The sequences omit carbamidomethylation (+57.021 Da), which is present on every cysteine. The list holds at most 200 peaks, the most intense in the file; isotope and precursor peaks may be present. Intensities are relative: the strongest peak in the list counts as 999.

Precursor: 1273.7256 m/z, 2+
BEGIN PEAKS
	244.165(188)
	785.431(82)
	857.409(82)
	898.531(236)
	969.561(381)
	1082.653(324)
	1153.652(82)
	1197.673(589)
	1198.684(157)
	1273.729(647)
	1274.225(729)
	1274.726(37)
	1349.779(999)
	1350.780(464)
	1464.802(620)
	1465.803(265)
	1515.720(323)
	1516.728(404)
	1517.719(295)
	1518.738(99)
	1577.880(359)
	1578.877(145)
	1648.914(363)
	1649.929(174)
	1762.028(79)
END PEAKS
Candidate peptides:
#1 VKTDVLELAIDPVGGDIVQLNLPK (0.90)
PTMs: none
Chemical formula: C115H196N28O36
Monoisotopic mass: 2545.4367 Da
Mass error: -0.0 ppm
Matched intensity: 85%
Bonds covered: 7 of 23
Protein's organism: Pseudomonas putida
Order not shown by the fragments: V1-E7, P12-V13, G14-L22, P23-K24
Assignments:
244.165	y2
1153.652	y11
1349.779	y13
1464.802	y14
1577.880	y15
1648.914	y16
1762.028	y17
785.431	b7
898.531	b8
969.561	b9
1082.653	b10
1197.673	b11
1273.729	parent²⁺
1198.684	b11 13C
1274.225	parent²⁺ 13C
1274.726	parent²⁺ 13C2
1350.780	y13 13C
1465.803	y14 13C
1578.877	y15 13C
1649.929	y16 13C

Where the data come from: The sample is from Pseudomonas putida KT2440. Experimental condition: strain: PaW85 (KT2440 isogenic); material: whole cells; genotype: truA deletion; medium: M9 glucose + casamino acids; time: mid-log phase. The digestion used trypsin. Instrument = LTQ Orbitrap XL.